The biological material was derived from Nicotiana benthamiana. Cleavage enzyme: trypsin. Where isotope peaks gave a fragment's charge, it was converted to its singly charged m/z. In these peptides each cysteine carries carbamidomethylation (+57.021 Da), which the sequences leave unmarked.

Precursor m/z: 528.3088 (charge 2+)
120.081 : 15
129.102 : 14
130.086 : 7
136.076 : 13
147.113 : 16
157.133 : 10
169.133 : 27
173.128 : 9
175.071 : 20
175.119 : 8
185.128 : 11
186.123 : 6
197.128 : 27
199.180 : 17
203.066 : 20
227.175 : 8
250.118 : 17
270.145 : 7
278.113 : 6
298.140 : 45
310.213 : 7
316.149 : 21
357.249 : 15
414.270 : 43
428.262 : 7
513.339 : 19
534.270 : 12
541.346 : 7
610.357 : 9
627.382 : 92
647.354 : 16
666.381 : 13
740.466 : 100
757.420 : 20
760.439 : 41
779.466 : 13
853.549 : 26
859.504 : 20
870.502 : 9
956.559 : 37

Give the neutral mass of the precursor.
1054.603 Da [(m/z − 1.00728) × 2].

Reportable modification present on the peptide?
No, nothing to report.

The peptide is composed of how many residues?
Length: 10 residues.

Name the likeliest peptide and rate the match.
DSLINVGPLK
How sure: 0.99
Next best: none

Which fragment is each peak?
740.466 → y7
627.382 → y6
298.140 → b3-H2O
414.270 → y4
853.549 → y8
316.149 → b3
203.066 → b2
175.071 → a2
513.339 → y5
199.180 → int(LI-CO)
147.113 → y1
357.249 → y3
129.102 → y1-H2O
610.357 → y6-NH3
227.175 → int(LI)
130.086 → y1-NH3

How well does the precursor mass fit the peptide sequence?
The theoretical value, m/z 528.3084, yields a relative error of +0.7 ppm.